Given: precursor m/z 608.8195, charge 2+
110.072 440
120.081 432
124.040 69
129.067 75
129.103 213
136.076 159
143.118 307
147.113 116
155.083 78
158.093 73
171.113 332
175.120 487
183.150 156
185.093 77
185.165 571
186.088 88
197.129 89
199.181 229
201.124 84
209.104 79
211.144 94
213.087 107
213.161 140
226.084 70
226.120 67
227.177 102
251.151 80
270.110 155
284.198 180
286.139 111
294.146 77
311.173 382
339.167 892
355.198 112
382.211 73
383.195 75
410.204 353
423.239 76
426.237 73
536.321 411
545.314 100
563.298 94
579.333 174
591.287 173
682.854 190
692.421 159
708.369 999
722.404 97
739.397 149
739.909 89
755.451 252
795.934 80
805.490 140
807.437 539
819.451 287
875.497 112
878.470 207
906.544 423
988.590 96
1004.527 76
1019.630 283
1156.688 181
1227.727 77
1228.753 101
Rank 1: [Gln->pyro-Glu]-QNLAVGDIFTR (99%)
Modified residues: cyclisation to pyroglutamate on the N-terminus
Formula: C54H85N15O17
Share of listed intensity explained: 41%
Neutral mass: 1215.624 Da
Labelled peaks:
175.120  y1
423.239  y3
536.321  y4
708.369  y6
807.437  y7
878.470  y8
226.084  b2
339.167  b3
410.204  b4
158.093  y1-NH3
311.173  a3
382.211  a4
284.198  int LAV
286.139  int GDI
120.081  immonium F
Probably co-isolated: VLPDGLAHLTLLQYLR, 3+, precursor 608.03. Ions: b2 213.161, y6 805.490, y7 906.544, y8 1019.630, y9 1156.688, y10 1227.727

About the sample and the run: For digestion, trypsin was used. Spectra were acquired by HCD fragmentation.